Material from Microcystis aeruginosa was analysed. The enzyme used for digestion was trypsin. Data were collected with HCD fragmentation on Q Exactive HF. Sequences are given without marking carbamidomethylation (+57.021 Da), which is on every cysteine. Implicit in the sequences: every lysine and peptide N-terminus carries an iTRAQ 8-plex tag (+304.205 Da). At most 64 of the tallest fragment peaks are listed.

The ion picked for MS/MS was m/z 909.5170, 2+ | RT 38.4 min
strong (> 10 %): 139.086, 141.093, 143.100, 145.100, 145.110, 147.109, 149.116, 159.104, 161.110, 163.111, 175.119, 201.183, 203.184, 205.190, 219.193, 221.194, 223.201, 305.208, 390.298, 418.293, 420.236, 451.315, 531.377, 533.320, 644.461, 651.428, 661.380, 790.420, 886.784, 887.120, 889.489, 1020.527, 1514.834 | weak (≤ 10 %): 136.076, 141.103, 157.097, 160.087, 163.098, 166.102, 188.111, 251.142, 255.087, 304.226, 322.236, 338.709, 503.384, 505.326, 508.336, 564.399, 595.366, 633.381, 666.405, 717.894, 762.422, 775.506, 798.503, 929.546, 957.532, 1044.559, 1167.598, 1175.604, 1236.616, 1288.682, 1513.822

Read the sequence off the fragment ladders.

Precursor (2+) at m/z 909.5170: neutral mass 1817.019 Da.

y ladder, read from the C-terminal end, beginning with water plus a proton (19.018):
y1 451.315: +432.297 = K(+304.21)
y2 564.399: +113.084 = L/I
y3 651.428: +87.029 = S
y4 798.503: +147.075 = F
y5 929.546: +131.043 = M
Step from the last y ion to MH+: 888.48 = an unread stretch

Stepping through the b ions from the N-terminus, beginning from a proton (1.007):
b1 420.236: +419.229 = D with the terminal +304.21
b2 533.320: +113.084 = L/I
b3 661.380: +128.060 = Q
b4 790.420: +129.040 = E
b5 889.489: +99.069 = V
b6 1020.527: +131.038 = M
b7 1167.598: +147.071 = F
From the final b ion to the whole peptide (MH+ minus water): 632.42 = an unread stretch

Peptide matched to the spectrum: DLQEVMFSIK, computed mass 1817.022 Da. The steps do not tell L from I, so the letters chosen there are not shown by the ladders.

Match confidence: very high, 99%
Assigned peaks: y_1 +K 451.315 | y_2 +I 564.399 | y_3 +S 651.428 | y_4 +F 798.503 | y_5 +M 929.546 | b_1 +D 420.236 | b_2 +L 533.320 | b_3 +Q 661.380 | b_4 +E 790.420 | b_5 +V 889.489 | b_6 +M 1020.527 | b_7 +F 1167.598 | b_8-H2O 1236.616 | a_2 505.326 | a_3 633.381 | a_4 762.422 | tag ion 305.208
Likely interfering peptide: LILMSGFSASGK [z=2] - y_2 508.336 | b_2 531.377 | y_3 595.366 | b_3 644.461 | y_4 666.405 | b_4 775.506 | y_8 1044.559 | y_9 1175.604 | y_10 1288.682